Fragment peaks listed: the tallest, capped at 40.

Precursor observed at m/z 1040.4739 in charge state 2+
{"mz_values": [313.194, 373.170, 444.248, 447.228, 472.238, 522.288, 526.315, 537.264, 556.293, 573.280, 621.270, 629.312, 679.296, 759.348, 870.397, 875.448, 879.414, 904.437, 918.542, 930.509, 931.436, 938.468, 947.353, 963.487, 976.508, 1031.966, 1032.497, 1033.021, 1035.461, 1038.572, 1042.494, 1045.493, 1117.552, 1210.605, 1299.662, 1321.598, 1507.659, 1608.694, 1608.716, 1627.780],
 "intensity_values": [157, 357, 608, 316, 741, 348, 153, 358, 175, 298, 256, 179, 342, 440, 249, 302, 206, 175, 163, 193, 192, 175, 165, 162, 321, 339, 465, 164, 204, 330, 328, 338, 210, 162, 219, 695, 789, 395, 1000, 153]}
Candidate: SLGDVTGEEFNMFMDFLK [0.90]
Chemical formula: C93H138N20O30S2
Theoretical neutral mass: 2078.9329 Da
Error: +0.2 ppm
Matched intensity: 47%
Cleavages seen: 7 of 17
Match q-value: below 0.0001
Measured neutral mass: 2078.933 Da
Order not fixed by the main ion series: S1-D4, G7-E8, E9-F10, M12-M14, D15-K18
Assigned peaks: 373.170 is b4; 472.238 is b5; 522.288 is y4; 573.280 is b6; 759.348 is b8; 870.397 is b9-H2O; 931.436 is y7; 1031.966 is p-NH3^2; 1035.461 is b10; 1045.493 is y8; 1321.598 is y10; 1507.659 is y12; 1608.716 is y13

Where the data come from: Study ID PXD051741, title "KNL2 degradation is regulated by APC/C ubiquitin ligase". The sample analysed here came from Arabidopsis thaliana. Experimental condition: extract: IgG bead affinity purification, in-gel tryptic digest. The digesting enzyme was trypsin. Acquisition was done on maXis.